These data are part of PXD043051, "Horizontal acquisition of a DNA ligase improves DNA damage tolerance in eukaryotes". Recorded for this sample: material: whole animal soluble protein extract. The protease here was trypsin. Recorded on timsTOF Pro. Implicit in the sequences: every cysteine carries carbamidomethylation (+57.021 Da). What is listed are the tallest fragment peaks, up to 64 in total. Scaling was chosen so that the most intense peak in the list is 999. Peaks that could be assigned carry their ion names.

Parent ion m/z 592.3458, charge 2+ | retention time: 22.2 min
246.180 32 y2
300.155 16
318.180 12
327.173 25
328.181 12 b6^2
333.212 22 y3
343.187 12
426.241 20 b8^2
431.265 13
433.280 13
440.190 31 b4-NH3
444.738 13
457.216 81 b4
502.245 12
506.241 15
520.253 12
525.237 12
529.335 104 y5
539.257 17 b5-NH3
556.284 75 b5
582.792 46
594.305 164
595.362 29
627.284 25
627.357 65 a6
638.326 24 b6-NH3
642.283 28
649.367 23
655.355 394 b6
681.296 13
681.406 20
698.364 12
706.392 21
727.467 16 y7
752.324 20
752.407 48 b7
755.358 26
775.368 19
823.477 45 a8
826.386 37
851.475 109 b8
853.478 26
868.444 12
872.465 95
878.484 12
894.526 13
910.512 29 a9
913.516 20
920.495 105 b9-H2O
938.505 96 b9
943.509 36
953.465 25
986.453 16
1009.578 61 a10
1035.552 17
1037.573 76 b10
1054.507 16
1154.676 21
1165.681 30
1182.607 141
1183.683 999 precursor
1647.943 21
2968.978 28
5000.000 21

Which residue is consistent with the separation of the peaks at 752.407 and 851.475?
Gap 99.068: valine (V), residue mass 99.068.

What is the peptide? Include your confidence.
GRQDVVPVSVK 0.99

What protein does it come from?
Calponin-homology (CH) domain-containing protein (VCS650_LOCUS33283, A0A815GSX6, Adineta steineri), residues 450 to 460; it is shared, with other genes numbering 14.

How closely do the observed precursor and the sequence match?
Against the calculated m/z of 592.3433, the error is +4.2 ppm.

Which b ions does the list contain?
b4, b5, b6, b7, b8, b9 and b10.

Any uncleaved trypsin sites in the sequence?
Yes, 1; the enzyme did not cut after R2.